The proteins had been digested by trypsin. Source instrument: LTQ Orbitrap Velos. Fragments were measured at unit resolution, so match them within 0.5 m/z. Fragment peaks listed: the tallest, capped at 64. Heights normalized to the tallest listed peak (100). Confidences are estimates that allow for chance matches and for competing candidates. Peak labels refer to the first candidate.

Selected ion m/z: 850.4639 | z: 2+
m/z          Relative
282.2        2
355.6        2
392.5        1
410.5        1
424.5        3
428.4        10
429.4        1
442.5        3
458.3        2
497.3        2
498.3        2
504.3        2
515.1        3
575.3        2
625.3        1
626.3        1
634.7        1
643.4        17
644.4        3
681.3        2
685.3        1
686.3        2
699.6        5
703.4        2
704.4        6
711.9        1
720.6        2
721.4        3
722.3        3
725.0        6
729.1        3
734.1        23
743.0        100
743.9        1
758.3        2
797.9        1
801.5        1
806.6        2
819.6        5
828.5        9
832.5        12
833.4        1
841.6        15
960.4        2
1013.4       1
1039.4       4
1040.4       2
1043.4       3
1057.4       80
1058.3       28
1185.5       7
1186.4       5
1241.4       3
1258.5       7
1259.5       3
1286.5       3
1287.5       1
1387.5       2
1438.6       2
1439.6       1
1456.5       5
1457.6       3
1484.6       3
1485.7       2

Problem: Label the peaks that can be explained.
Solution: b5 = 515.1; b6 = 643.4; b6 M+1 = 644.4; b7-H2O = 722.3; y14-H2O(2+) = 734.1; y14(2+) = 743.0; parent-H2O(2+) = 841.6; y10-H2O = 1039.4; y10 = 1057.4; y10 M+1 = 1058.3; y11 = 1185.5; y11 M+1 = 1186.4; b12-NH3 = 1241.4; b12 = 1258.5; b12 M+1 = 1259.5; y12 = 1286.5; y12 M+1 = 1287.5; b14-H2O = 1438.6; b14 = 1456.5; b14 M+1 = 1457.6; y14 = 1484.6; y14 M+1 = 1485.7

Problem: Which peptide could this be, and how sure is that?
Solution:
1) SKPTTKPTTSTQPTPK (almost certain)

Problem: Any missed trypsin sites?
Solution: The peptide contains none.